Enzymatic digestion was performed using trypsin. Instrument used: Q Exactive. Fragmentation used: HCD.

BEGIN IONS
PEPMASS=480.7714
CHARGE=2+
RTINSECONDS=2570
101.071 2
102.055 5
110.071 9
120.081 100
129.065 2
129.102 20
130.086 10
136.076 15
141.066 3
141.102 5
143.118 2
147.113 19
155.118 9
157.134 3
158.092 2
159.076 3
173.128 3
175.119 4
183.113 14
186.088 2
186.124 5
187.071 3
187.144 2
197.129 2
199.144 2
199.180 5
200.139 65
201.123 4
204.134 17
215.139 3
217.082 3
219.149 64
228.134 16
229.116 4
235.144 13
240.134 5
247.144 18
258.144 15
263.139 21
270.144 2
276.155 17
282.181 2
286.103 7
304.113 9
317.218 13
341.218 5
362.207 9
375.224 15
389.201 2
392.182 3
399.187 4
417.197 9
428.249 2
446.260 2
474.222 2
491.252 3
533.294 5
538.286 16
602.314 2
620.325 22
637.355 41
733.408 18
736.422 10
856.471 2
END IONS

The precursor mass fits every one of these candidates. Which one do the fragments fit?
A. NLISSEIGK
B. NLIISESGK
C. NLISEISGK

Pick A, NLISSEIGK.

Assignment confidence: 0.99
Interpreted peaks: 102.055 is imm(E) | 129.102 is y1-H2O+ | 130.086 is y1-NH3+ | 147.113 is y1+ | 186.124 is y2-H2O+ | 200.139 is a2+ | 204.134 is y2+ | 228.134 is b2+ | 258.144 is y5-H2O++ | 286.103 is int SSE-H2O | 304.113 is int SSE | 317.218 is y3+ | 341.218 is b3+ | 417.197 is int ISSE | 428.249 is b4+ | 446.260 is y4+ | 533.294 is y5+ | 602.314 is y6-H2O+ | 620.325 is y6+ | 733.408 is y7+